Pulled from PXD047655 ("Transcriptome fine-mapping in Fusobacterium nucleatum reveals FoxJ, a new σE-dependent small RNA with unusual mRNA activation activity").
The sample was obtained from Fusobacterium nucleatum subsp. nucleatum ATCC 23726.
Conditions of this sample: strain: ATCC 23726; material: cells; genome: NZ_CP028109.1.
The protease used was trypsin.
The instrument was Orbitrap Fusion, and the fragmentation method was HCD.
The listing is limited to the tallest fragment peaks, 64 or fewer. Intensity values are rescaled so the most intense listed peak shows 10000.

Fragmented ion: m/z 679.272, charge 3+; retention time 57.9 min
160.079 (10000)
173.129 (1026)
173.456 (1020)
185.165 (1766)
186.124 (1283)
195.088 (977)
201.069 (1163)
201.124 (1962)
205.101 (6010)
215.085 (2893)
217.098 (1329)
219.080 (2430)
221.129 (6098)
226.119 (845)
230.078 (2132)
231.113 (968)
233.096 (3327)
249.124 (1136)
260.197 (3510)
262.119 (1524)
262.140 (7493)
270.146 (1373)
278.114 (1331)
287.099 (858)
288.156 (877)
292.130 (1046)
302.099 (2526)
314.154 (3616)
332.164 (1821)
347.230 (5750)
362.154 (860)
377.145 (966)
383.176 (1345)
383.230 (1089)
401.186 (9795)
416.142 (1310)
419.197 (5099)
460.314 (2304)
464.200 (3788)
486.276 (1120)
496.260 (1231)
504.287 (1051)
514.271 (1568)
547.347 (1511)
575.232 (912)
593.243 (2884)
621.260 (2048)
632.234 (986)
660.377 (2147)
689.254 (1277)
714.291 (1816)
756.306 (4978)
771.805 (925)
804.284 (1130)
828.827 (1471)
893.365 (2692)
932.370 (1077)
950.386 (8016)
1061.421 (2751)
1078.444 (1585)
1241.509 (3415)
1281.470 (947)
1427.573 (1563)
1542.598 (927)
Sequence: MTFNDGEYQGHYESDDK
Chance of being right: 99%
Modified residues: none | Elemental formula: C86H118N22O34S | Protein match: FMN-binding domain protein (HMPREF0397_0846, D5RCB1) | Protein's organism: Fusobacterium nucleatum
Labelled peaks: 195.088 [internal-GH]; 205.101 [a2]; 215.085 [b2-18]; 221.129 [internal-TF-28]; 230.078 [internal-ND]; 231.113 [internal-TF-18]; 233.096 [b2]; 249.124 [internal-TF]; 262.119 [internal-FN]; 262.140 [y2]; 287.099 [internal-NDG]; 292.130 [internal-YQ]; 302.099 [internal-DGE]; 362.154 [b3-18]; 377.145 [internal-FND]; 416.142 [internal-NDGE]; 464.200 [y4]; 575.232 [y5-18]; 593.243 [y5]; 621.260 [y10^2]; 714.291 [y12^2]; 756.306 [y6]; 771.805 [y13^2]; 828.827 [y14^2]; 893.365 [y7]; 932.370 [y8-18]; 950.386 [y8]; 1061.421 [y9-17]; 1078.444 [y9]; 1241.509 [y10]; 1427.573 [y12]; 1542.598 [y13]